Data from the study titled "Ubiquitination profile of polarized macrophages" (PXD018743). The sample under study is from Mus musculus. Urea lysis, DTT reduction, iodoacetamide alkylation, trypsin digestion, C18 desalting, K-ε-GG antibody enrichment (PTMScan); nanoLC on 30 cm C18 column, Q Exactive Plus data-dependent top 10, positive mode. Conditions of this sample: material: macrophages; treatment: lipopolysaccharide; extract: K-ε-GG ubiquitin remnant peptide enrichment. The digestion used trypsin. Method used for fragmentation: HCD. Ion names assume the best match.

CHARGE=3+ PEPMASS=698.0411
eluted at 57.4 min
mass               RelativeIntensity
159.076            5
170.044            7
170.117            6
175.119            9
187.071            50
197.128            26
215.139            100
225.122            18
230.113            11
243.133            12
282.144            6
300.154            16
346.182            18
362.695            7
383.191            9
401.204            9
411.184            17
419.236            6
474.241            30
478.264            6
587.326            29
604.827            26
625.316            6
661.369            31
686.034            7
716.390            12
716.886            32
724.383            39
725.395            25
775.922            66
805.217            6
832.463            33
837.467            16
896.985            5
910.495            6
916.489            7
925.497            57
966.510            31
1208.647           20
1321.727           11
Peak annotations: 175.119: y1 +R; 346.182: y3 +GN; 474.241: y4 +Q; 587.326: y5 +I; 724.383: y6 +H; 362.695: y6++; 837.467: y7 +L; 419.236: y7++; 966.510: y8 +E; 1208.647: y9 +K(+114.04); 604.827: y9++; 1321.727: y10 +L; 661.369: y10++; 725.395: y11++ +Q; 775.922: y12++ +T; 832.463: y13++ +L; 896.985: y14++ +E; 925.497: y15++ +G; 243.133: b2 +EI; 300.154: b3 +G; 716.390: y11-H2O++; 716.886: y11-NH3++; 916.489: y15-H2O++; 225.122: b2-H2O; 282.144: b3-H2O; 411.184: b4-H2O; 625.316: b6-H2O; 215.139: a2; 159.076: int. GE-CO; 187.071: int. GE; 230.113: int. TQ; 401.204: int. GELT
Top hit: EIGELTQLK(+114.04)ELHIQGNR
Estimated confidence: almost certain
Mods: a diglycine remnant of ubiquitin on K9
Molecular formula: C89H150N28O30
Calculated mass: 2091.1073 Da
Error: -2.8 ppm
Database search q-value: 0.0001
Organism: Mus musculus
Residues the ladder does not order: E1-I2, G15-N16